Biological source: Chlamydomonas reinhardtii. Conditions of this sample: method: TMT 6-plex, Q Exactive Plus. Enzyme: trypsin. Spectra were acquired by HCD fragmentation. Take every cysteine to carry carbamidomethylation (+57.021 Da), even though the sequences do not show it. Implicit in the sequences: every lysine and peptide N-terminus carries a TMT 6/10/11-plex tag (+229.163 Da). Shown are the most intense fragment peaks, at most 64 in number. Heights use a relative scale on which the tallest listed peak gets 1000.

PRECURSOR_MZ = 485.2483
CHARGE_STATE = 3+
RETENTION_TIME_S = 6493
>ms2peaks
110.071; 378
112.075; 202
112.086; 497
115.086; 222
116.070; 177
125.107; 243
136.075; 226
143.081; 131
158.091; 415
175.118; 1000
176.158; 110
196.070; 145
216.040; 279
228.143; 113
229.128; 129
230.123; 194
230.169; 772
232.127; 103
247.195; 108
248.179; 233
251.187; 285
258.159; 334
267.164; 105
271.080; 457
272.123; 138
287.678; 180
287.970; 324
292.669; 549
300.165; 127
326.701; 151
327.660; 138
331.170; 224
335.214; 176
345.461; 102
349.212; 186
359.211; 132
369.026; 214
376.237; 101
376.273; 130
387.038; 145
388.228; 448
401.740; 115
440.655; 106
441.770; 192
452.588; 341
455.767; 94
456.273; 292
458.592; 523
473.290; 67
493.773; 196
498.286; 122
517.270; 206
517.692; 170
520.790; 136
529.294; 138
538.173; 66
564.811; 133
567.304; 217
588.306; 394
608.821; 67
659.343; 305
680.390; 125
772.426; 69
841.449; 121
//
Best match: ERS[Phospho]LAAEAAAR, probability 99%
PTMs: phosphorylation on S3
Elemental formula: C54[13C]4H102N18[15N]O22P
Theoretical neutral mass: 1452.7289 Da
Precursor mass error: -4.0 ppm
Bonds covered: 8 of 10
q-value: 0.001
Taxon: Chlamydomonas reinhardtii
Precursor neutral mass: 1452.723 Da
Fragment annotation: immonium R-NH3 (112.086) | y(1)-NH3 (158.091) | y(1) (175.118) | y(2)-H2O (228.143) | y(2)-NH3 (229.128) | tag ion (230.169) | b(2)++ (258.159) | int(AAE) (272.123) | b(3)-H3PO4++ (292.669) | y(3)-NH3 (300.165) | b(4)-H3PO4++ (349.212) | b(1) (359.211) | y(4) (388.228) | p-H3PO4+++ (452.588) | b(2)-NH3 (498.286) | y(5) (517.270) | y(6) (588.306) | y(7) (659.343) | y(8) (772.426) | y(9)-H3PO4 (841.449)